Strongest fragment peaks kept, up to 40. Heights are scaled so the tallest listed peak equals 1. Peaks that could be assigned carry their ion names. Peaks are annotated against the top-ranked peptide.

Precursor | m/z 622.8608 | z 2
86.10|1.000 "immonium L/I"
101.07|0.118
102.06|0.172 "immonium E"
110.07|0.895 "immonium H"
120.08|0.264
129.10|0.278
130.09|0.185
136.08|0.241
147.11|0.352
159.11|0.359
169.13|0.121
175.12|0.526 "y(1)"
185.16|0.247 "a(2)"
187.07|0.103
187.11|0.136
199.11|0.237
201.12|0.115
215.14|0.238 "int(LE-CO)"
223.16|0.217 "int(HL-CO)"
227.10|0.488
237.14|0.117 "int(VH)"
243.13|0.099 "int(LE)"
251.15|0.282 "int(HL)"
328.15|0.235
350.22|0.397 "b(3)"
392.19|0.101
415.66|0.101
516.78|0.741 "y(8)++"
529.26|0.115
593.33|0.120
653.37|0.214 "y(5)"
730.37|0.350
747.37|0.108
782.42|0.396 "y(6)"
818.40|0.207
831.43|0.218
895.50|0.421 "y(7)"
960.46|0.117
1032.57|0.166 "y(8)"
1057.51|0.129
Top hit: IVHLEHIVER
Probability correct: 99%
Chemical formula: C56H93N17O15 | Precursor error: +2.7 ppm | Matched intensity: 56% | Bonds covered: 5 of 9 | Protein: ABC transporter domain-containing protein (pmp-4, O45730) | Location: 576-585 | Taxon: Caenorhabditis elegans | Stretches of unproven order: I1-V2, H6-E9

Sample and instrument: Organisms in this study: Caenorhabditis elegans and Homo sapiens. For digestion, trypsin was used. Mass spectrometer Q Exactive HF, fragmentation HCD.